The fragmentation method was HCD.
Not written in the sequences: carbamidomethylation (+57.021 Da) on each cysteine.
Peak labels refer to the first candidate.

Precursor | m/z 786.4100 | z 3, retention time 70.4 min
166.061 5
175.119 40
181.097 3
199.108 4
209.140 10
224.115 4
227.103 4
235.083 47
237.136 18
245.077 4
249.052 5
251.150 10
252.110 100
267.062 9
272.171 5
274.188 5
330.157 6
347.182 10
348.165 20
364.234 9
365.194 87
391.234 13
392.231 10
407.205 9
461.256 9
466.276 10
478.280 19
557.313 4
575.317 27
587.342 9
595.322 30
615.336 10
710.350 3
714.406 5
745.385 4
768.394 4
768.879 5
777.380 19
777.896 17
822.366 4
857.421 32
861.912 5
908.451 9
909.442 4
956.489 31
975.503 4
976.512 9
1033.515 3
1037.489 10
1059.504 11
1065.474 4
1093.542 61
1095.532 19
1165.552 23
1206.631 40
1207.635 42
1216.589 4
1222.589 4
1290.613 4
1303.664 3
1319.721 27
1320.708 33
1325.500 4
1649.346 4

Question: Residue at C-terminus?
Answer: R, that is, arginine.

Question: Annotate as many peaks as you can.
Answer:
y1: 175.119
y3: 466.276
y4: 595.322
y5: 710.350
y6: 857.421
y7: 956.489
y8: 1093.542
y9: 1206.631
y10: 1319.721
HLL internal: 364.234
NHL internal: 365.194
NHLL internal: 478.280
y9 13C: 1207.635

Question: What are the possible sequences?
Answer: LCSRNRNHLLHVFDEYKR (99%)

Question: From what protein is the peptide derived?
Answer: Annexin A4 (ANXA4, P09525), residues 197 to 214.

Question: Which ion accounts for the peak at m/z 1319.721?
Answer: That peak, m/z 1319.721, is y10: the last 10 residues (LLHVFDEYKR), charge 1+.